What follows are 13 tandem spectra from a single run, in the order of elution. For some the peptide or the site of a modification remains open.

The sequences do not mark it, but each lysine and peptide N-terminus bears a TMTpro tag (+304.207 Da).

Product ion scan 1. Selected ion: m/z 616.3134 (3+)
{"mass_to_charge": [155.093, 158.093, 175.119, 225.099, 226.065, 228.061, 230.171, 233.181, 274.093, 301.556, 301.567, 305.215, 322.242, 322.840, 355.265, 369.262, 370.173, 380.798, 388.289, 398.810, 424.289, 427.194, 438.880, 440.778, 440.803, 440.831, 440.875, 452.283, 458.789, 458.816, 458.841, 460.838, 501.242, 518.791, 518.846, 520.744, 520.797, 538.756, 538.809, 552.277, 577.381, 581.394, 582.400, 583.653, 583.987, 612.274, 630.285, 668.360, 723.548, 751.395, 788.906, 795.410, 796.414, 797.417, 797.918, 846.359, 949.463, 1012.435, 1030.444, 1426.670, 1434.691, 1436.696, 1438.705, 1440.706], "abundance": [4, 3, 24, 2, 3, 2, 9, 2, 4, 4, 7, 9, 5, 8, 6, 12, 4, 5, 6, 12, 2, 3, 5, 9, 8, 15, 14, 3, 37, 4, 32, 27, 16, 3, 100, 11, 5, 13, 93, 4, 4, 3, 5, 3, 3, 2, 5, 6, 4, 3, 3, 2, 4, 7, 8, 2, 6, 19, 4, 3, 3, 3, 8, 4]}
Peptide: KPS(+79.97)SEEGGPDR 0.85; KPSS(+79.97)EEGGPDR 0.05
Chemical formula: C62[13C]14H126N17[15N]4O29P | Theoretical neutral mass: 1845.9119 Da | Error: +3.5 ppm | Bonds covered: 5 of 10
Annotated peaks (top candidate): 158.093 (y1-NH3), 175.119 (y1), 305.215 (intact tag), 369.262 (b1^2), 370.173 (y3-NH3), 427.194 (y4-NH3), 501.242 (y5), 583.653 (precursor-H3PO4^3), 583.987 (precursor-H3PO4^3 iso1), 612.274 (y6-H2O), 630.285 (y6), 846.359 (y8), 1012.435 (y10-H3PO4)

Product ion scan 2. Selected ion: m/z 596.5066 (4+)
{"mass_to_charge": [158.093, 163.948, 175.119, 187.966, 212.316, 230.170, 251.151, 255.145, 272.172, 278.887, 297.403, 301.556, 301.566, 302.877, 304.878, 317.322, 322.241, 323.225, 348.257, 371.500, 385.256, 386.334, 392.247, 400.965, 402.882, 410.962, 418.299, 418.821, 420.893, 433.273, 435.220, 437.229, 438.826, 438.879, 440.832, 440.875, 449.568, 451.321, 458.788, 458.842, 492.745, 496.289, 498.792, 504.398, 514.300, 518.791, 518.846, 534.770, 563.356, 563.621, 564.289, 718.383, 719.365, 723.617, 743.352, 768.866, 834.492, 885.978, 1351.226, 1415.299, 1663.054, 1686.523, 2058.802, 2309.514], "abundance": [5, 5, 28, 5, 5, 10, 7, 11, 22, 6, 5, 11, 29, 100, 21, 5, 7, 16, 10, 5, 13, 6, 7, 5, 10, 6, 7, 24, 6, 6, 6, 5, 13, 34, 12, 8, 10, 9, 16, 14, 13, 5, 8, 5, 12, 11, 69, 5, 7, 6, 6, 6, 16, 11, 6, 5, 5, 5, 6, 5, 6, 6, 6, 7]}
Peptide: QGGGDHQIHS(+79.97)AS(+79.97)DDEIPR 0.90
Chemical formula: C85[13C]7H146N28[15N]2O40P2 | Theoretical neutral mass: 2381.9963 Da | Error: +0.4 ppm | Bonds covered: 7 of 17
Annotated peaks: 158.093 (y1-NH3), 175.119 (y1), 255.145 (y2-NH3), 272.172 (y2), 385.256 (y3), 433.273 (b1), 492.745 (b7^2), 496.289 (y4-H2O), 514.300 (y4), 719.365 (b5)

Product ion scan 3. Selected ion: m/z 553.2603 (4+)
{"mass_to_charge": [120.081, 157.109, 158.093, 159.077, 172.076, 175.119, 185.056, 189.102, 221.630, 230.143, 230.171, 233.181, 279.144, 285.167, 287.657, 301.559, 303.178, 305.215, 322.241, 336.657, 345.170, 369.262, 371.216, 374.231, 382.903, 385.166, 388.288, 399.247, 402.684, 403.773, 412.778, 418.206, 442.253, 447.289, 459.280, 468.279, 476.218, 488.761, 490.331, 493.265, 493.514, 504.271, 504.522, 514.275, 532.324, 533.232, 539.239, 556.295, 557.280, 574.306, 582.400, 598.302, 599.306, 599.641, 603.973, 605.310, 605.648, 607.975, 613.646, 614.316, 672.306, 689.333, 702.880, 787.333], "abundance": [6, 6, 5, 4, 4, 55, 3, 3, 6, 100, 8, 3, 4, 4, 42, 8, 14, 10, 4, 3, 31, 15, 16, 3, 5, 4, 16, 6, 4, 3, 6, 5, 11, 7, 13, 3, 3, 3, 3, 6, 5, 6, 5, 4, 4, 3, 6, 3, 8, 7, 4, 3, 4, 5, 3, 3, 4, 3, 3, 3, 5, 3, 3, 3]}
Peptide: KSS(+79.97)TS(+79.97)FDDDAGRR 0.35; KS(+79.97)STS(+79.97)FDDDAGRR 0.25; KSS(+79.97)T(+79.97)SFDDDAGRR 0.20; KS(+79.97)ST(+79.97)SFDDDAGRR 0.10
Source protein: Protein piccolo (Pclo, Q9QYX7) | Organism: Mus musculus
Annotated peaks (top candidate): 120.081 (immonium F), 157.109 (y1-H2O), 158.093 (y1-NH3), 175.119 (y1), 221.630 (y4-NH3^2), 230.143 (y4^2), 279.144 (y5-NH3^2), 285.167 (AGR internal), 287.657 (y5^2), 305.215 (intact tag), 336.657 (y6-NH3^2), 345.170 (y6^2), 369.262 (b1^2), 371.216 (y3-NH3), 402.684 (y7^2), 403.773 (b2-H2O^2), 412.778 (b2^2), 442.253 (y4-NH3), 447.289 (b3-H3PO4^2), 459.280 (y4), 476.218 (y8^2), 556.295 (y5-H2O), 557.280 (y5-NH3), 574.306 (y5), 672.306 (y6-NH3), 689.333 (y6), 787.333 (y7-NH3)

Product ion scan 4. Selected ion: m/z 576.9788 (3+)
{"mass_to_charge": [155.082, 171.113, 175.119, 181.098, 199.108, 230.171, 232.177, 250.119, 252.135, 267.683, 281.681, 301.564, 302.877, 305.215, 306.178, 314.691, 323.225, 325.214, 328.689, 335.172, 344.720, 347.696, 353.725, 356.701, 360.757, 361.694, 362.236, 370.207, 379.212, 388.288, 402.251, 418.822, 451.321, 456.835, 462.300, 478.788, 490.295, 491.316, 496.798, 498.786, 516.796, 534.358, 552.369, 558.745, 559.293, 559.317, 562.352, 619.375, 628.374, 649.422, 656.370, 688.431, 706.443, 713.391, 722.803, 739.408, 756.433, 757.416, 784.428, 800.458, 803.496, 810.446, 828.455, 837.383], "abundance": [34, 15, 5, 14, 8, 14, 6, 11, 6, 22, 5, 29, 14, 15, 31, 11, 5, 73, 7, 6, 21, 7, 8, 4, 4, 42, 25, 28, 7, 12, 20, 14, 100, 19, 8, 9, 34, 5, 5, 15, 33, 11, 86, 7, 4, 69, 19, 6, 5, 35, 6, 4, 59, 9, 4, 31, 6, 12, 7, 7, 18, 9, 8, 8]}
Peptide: GQS(+79.97)PTAPGPTK 0.99
Chemical formula: C60[13C]14H124N15[15N]4O25P | Theoretical neutral mass: 1727.9104 Da | Error: +2.4 ppm | Bonds covered: 7 of 10 | Source protein: Microtubule-associated protein 6 (Map6, Q7TSJ2) | Organism: Mus musculus
Annotated peaks: 155.082 (PG internal), 171.113 (PT-CO internal), 181.098 (PT-H2O internal), 199.108 (PT internal), 252.135 (PGP internal), 267.683 (y2-H2O^2), 305.215 (intact tag), 325.214 (y3^2), 344.720 (y4-H2O^2), 353.725 (y4^2), 362.236 (b1), 402.251 (y5^2), 451.321 (y1), 462.300 (a2), 490.295 (b2), 534.358 (y2-H2O), 552.369 (y2), 559.317 (b3-H3PO4), 649.422 (y3), 656.370 (b4-H3PO4), 688.431 (y4-H2O), 706.443 (y4), 757.416 (b5-H3PO4), 803.496 (y5), 828.455 (b6-H3PO4), 837.383 (b5-H2O)

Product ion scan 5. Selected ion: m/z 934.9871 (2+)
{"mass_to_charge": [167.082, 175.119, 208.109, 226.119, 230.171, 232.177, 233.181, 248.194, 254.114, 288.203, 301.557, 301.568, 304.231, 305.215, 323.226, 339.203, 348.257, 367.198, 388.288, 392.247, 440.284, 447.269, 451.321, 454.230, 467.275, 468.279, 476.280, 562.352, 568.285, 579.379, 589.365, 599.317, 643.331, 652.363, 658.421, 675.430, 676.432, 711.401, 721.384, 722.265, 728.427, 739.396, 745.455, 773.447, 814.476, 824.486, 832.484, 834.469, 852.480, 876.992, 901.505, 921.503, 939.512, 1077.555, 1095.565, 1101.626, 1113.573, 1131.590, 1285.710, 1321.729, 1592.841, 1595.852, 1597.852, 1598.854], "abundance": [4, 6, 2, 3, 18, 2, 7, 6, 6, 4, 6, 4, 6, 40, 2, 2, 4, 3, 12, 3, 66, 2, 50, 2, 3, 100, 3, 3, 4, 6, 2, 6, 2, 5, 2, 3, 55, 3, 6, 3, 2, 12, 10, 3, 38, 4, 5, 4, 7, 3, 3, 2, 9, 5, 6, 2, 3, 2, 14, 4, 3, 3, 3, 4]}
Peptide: YPSSISSS(+79.97)PQK 0.90; YPSSISS(+79.97)SPQK 0.05
Chemical formula: C67[13C]14H132N15[15N]4O28P | Theoretical neutral mass: 1867.9578 Da | Error: +1.0 ppm | Bonds covered: 8 of 10
Annotated peaks (top candidate): 226.119 (PQ internal), 305.215 (intact tag), 440.284 (a1), 451.321 (y1), 468.279 (b1), 562.352 (y2-NH3), 579.379 (y2), 652.363 (b3), 658.421 (y3-H2O), 676.432 (y3), 711.401 (a4), 721.384 (b4-H2O), 739.396 (b4), 745.455 (y4-H3PO4), 824.486 (a5), 832.484 (y5-H3PO4), 834.469 (b5-H2O), 852.480 (b5), 921.503 (b6-H2O), 939.512 (b6), 1095.565 (b8-H3PO4)

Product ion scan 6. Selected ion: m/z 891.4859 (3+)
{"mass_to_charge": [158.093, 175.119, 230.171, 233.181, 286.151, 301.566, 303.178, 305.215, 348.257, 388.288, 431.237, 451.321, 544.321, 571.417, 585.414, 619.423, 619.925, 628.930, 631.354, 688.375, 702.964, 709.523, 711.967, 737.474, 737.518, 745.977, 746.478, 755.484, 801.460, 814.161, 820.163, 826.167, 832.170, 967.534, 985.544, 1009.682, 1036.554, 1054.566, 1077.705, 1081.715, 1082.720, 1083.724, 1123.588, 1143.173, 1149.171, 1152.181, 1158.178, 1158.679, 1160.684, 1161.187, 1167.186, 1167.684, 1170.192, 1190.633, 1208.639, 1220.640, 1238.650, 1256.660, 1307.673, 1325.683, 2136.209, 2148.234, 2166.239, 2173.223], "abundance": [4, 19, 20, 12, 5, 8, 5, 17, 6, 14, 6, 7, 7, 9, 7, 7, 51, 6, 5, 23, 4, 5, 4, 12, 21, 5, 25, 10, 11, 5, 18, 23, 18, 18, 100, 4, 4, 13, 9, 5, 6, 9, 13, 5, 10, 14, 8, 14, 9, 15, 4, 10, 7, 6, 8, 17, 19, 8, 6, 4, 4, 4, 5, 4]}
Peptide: KKS(+79.97)PSS(+79.97)PSLGSLQQR 0.70; KKS(+79.97)PSSPS(+79.97)LGSLQQR 0.25
Source protein: CAP-Gly domain-containing linker protein 3 (Clip3, B9EHT4) | Organism: Mus musculus
Annotated peaks (top candidate): 158.093 (y1-NH3), 175.119 (y1), 286.151 (y2-NH3), 303.178 (y2), 305.215 (intact tag), 431.237 (y3), 544.321 (y4), 585.414 (b2^2), 619.925 (b3-H3PO4^2), 631.354 (y5), 688.375 (y6), 709.523 (a1), 711.967 (b5-H3PO4^2), 737.518 (b1), 801.460 (y7), 967.534 (y9-H2O), 985.544 (y9), 1054.566 (y10-H3PO4), 1238.650 (y12-H3PO4)

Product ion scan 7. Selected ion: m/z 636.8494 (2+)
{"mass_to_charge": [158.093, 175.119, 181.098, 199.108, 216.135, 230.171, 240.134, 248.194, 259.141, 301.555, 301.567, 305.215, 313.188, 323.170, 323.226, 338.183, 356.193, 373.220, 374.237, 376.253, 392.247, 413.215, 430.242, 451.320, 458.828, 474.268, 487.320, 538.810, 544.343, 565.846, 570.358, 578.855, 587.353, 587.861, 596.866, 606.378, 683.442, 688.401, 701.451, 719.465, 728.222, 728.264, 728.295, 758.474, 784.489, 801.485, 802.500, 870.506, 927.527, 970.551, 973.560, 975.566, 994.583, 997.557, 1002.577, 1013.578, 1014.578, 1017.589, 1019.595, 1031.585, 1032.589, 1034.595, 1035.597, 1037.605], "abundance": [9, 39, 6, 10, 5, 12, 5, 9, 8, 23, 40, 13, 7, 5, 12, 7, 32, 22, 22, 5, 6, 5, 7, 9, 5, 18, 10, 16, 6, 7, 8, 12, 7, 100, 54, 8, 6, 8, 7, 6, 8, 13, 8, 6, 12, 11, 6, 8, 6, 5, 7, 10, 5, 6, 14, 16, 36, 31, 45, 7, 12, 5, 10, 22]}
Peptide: S(+79.97)LTLTPTR 0.98
Chemical formula: C46[13C]7H95N12[15N]2O19P | Theoretical neutral mass: 1271.6811 Da | Error: +2.5 ppm | Bonds covered: 6 of 7
Annotated peaks: 158.093 (y1-NH3), 175.119 (y1), 259.141 (y2-NH3), 305.215 (intact tag), 356.193 (y3-NH3), 373.220 (y3), 474.268 (y4), 487.320 (b2-H3PO4), 587.353 (y5), 587.861 (precursor-H3PO4^2), 688.401 (y6), 701.451 (b4-H3PO4), 801.485 (y7), 802.500 (b5-H3PO4)

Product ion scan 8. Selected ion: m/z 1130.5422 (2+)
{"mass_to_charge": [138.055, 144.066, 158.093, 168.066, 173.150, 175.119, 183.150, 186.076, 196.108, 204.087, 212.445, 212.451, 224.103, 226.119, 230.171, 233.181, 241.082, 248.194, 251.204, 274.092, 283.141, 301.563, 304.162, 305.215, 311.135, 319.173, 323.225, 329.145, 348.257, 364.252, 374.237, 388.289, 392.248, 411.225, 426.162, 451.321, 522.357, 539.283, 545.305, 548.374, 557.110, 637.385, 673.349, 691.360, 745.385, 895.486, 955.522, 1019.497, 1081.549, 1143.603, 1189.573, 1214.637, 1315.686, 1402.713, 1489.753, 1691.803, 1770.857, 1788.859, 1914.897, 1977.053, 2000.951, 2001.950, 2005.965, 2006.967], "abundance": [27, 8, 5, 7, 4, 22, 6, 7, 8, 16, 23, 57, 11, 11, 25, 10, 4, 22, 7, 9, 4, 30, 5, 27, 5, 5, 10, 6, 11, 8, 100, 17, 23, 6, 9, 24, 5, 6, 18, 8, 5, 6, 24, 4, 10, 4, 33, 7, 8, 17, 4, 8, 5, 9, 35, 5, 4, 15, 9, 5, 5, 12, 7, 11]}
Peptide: S(+79.97)PSDSSTASTPIAEQIER 0.95
Chemical formula: C84[13C]7H152N23[15N]2O39P | Theoretical neutral mass: 2259.0592 Da | Error: +4.7 ppm | Bonds covered: 12 of 17 | Source protein: Drebrin (Dbn1, Q9QXS6) | Organism: Mus musculus
Annotated peaks: 158.093 (y1-NH3), 175.119 (y1), 304.162 (y2), 305.215 (intact tag), 311.135 (AEQ-H2O internal), 329.145 (AEQ internal), 411.225 (PIAE internal), 539.283 (PIAEQ internal), 545.305 (y4), 673.349 (b4-H3PO4), 745.385 (y6), 955.522 (y8), 1019.497 (b8-H3PO4), 1081.549 (precursor-H3PO4^2), 1143.603 (y10), 1214.637 (y11), 1315.686 (y12), 1402.713 (y13), 1489.753 (y14), 1691.803 (y16), 1770.857 (y17-H2O), 1788.859 (y17)

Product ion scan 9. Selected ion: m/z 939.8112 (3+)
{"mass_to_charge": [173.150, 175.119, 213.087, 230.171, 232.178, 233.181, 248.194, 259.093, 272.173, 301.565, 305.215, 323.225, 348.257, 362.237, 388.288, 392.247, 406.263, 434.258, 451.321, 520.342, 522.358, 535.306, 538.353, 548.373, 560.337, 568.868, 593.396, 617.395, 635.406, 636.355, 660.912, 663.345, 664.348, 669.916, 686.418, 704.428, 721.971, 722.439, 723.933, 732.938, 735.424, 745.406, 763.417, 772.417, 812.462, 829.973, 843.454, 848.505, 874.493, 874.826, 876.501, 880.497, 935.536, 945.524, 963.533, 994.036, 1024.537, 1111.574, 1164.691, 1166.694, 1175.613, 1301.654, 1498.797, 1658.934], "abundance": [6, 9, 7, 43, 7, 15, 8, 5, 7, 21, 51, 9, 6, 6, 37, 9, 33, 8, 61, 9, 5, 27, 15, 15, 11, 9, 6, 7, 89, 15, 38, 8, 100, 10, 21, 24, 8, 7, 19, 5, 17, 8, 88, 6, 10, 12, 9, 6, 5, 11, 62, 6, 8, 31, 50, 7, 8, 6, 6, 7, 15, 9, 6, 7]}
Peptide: TEEVLSPDGS(+79.97)PSKS(+79.97)PSK 0.85; TEEVLSPDGS(+79.97)PS(+79.97)KSPSK 0.05
Chemical formula: C97[13C]21H198N22[15N]6O45P2 | Theoretical neutral mass: 2816.4068 Da | Error: +1.8 ppm | Bonds covered: 10 of 16 | Source protein: Gamma-adducin (Add3, Q9QYB5) | Organism: Mus musculus
Annotated peaks (top candidate): 213.087 (PD internal), 259.093 (EE internal), 305.215 (intact tag), 406.263 (b1), 451.321 (y1), 520.342 (y2-H2O), 535.306 (b2), 538.353 (y2), 568.868 (y5-H3PO4^2), 617.395 (y3-H2O), 635.406 (y3), 636.355 (a3), 660.912 (y7-H3PO4^2), 664.348 (b3), 704.428 (y4-H3PO4), 735.424 (a4), 745.406 (b4-H2O), 763.417 (b4), 848.505 (a5), 876.501 (b5), 935.536 (a6), 945.524 (b6-H2O), 963.533 (b6), 1175.613 (b8), 1301.654 (b10-H3PO4)

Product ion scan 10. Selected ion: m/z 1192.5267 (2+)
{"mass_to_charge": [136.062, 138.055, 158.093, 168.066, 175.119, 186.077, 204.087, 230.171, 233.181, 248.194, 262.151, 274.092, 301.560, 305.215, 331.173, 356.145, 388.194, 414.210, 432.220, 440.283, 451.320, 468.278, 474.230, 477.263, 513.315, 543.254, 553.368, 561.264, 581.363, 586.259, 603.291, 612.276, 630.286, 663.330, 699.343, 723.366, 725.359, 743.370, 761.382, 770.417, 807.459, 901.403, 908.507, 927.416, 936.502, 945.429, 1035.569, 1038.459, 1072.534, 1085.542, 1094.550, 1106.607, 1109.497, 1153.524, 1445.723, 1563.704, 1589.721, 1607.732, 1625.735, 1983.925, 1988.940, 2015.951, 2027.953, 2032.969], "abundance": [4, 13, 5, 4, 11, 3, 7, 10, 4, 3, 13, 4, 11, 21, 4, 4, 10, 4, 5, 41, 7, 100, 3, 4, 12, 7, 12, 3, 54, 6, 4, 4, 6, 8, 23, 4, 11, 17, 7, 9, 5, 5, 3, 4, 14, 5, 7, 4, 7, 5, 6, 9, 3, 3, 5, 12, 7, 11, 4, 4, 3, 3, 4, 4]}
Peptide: YLPEEVAHSDIS(+79.97)ETS(+79.97)SR 0.55; YLPEEVAHS(+79.97)DISETS(+79.97)SR 0.35
Source protein: Glutamate receptor ionotropic, NMDA 2A (Grin2a, P35436) | Organism: Mus musculus
Annotated peaks (top candidate): 158.093 (y1-NH3), 175.119 (y1), 262.151 (y2), 305.215 (intact tag), 331.173 (y3-H3PO4), 356.145 (PEE internal), 432.220 (y4-H3PO4), 440.283 (a1), 468.278 (b1), 553.368 (a2), 561.264 (y5-H3PO4), 581.363 (b2), 723.366 (b10^2), 807.459 (b4), 908.507 (a5), 936.502 (b5), 1035.569 (b6), 1106.607 (b7), 1445.723 (b10)

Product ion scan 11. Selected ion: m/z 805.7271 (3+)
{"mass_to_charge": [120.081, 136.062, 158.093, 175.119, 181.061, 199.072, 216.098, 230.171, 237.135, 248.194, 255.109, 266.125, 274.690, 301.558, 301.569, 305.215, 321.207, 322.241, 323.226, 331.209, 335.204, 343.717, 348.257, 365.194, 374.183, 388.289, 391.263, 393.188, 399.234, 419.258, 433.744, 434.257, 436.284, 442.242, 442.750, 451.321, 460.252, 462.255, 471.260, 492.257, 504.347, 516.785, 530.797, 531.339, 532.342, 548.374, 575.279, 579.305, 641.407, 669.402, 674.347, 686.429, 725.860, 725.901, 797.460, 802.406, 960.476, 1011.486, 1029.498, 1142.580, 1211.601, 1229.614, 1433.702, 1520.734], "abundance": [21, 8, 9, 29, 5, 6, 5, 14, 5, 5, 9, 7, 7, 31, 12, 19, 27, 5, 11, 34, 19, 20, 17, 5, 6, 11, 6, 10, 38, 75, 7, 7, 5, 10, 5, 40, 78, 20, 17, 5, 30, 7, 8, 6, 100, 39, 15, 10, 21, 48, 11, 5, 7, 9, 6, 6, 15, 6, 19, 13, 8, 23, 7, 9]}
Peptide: NLHQSGFSLS(+79.97)GTQVDEGVR 0.90; NLHQSGFS(+79.97)LSGTQVDEGVR 0.10
Chemical formula: C93[13C]7H161N28[15N]2O37P | Theoretical neutral mass: 2414.1552 Da | Error: +1.8 ppm | Bonds covered: 13 of 18 | Source protein: Dihydropyrimidinase-related protein 3 (Dpysl3, Q62188) | Organism: Mus musculus
Annotated peaks (top candidate): 120.081 (immonium F), 158.093 (y1-NH3), 175.119 (y1), 216.098 (QS internal), 266.125 (HQ internal), 305.215 (intact tag), 331.209 (y3), 335.204 (b3^2), 391.263 (a1), 399.234 (b4^2), 419.258 (b1), 433.744 (b5-H2O^2), 442.242 (y4-H2O), 442.750 (b5^2), 460.252 (y4), 462.255 (b6-H2O^2), 471.260 (b6^2), 504.347 (a2), 532.342 (b2), 575.279 (y5), 579.305 (b8-H2O^2), 641.407 (a3), 669.402 (b3), 674.347 (y6), 797.460 (b4), 802.406 (y7), 960.476 (y9), 1029.498 (y10-H3PO4), 1142.580 (y11-H3PO4), 1229.614 (y12-H3PO4), 1433.702 (y14-H3PO4), 1520.734 (y15-H3PO4)

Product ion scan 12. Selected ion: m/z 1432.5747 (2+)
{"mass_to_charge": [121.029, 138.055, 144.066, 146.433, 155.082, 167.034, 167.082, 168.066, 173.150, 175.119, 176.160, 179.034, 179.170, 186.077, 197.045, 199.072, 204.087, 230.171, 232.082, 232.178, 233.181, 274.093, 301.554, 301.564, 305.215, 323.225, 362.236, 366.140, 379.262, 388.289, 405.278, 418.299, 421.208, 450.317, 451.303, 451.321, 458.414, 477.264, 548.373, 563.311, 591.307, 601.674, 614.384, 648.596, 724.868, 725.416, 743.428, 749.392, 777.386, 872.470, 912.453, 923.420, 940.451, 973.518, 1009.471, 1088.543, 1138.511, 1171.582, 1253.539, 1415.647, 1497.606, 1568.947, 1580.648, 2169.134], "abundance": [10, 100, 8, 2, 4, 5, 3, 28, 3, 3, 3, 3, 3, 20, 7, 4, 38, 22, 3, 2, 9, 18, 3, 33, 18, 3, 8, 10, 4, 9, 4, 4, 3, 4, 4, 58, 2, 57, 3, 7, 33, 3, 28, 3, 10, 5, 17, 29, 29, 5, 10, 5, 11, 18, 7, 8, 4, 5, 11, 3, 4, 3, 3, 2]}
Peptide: GDNWYS(+79.97)EDEDT(+79.97)DTEEYK 0.99
Chemical formula: C104[13C]14H170N22[15N]4O52P2 | Theoretical neutral mass: 2863.1284 Da | Error: +2.3 ppm | Bonds covered: 11 of 16 | Source protein: Chaperone Ric-8B (Ric8b, Q80XE1) | Organism: Mus musculus
Annotated peaks: 305.215 (intact tag), 362.236 (b1), 451.321 (y1), 477.264 (b2), 563.311 (a3), 591.307 (b3), 614.384 (y2), 725.416 (y3-H2O), 743.428 (y3), 749.392 (a4), 777.386 (b4), 872.470 (y4), 912.453 (a5), 923.420 (b5-NH3), 940.451 (b5), 973.518 (y5), 1009.471 (b6-H3PO4), 1088.543 (y6), 1138.511 (b7-H3PO4), 1171.582 (y7-H3PO4), 1253.539 (b8-H3PO4), 1415.647 (y9-H3PO4), 1497.606 (b10-H3PO4)

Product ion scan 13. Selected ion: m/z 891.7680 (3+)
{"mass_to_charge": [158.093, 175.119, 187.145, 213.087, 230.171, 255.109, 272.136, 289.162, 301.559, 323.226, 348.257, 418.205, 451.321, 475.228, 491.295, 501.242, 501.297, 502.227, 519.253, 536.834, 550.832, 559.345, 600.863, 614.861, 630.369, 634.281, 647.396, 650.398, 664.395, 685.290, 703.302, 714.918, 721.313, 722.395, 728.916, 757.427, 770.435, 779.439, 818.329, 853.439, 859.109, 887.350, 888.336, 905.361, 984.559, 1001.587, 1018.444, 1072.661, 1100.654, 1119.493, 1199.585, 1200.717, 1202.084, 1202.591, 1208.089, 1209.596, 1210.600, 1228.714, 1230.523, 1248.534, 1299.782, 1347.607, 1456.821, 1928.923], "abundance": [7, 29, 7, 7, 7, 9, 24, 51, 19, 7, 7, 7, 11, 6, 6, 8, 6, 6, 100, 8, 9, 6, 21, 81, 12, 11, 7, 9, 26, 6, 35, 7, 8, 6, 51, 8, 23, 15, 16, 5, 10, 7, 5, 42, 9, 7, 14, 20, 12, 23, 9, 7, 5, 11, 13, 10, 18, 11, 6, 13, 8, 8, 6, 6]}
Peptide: WRPSIGVQVETISDS(+79.97)DTENR 0.85; WRPSIGVQVETIS(+79.97)DSDTENR 0.15
Chemical formula: C104[13C]7H179N30[15N]2O42P | Theoretical neutral mass: 2672.2768 Da | Error: +2.0 ppm | Bonds covered: 13 of 19 | Source protein: Disks large-associated protein 3 (Dlgap3, Q6PFD5) | Organism: Mus musculus
Annotated peaks (top candidate): 158.093 (y1-NH3), 175.119 (y1), 272.136 (y2-NH3), 289.162 (y2), 418.205 (y3), 491.295 (b1), 501.242 (y4-H2O), 501.297 (b6^2), 502.227 (y4-NH3), 519.253 (y4), 550.832 (b7^2), 614.861 (b8^2), 630.369 (b2-NH3), 634.281 (y5), 647.396 (b2), 664.395 (b9^2), 703.302 (y6-H3PO4), 728.916 (b10^2), 770.435 (b11-H2O^2), 779.439 (b11^2), 818.329 (y7-H3PO4), 859.109 (precursor-H3PO4^3), 905.361 (y8-H3PO4), 984.559 (b6-NH3), 1001.587 (b6), 1018.444 (y9-H3PO4), 1072.661 (a7), 1100.654 (b7), 1119.493 (y10-H3PO4), 1200.717 (a8), 1228.714 (b8), 1248.534 (y11-H3PO4), 1347.607 (y12-H3PO4), 1456.821 (b10), 1928.923 (y18-H3PO4)

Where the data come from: The biological source of the sample is Mus musculus. Sample details: material: brain. Proteins were subjected to digestion with trypsin. Note that the data were acquired on Q Exactive HF with HCD fragmentation.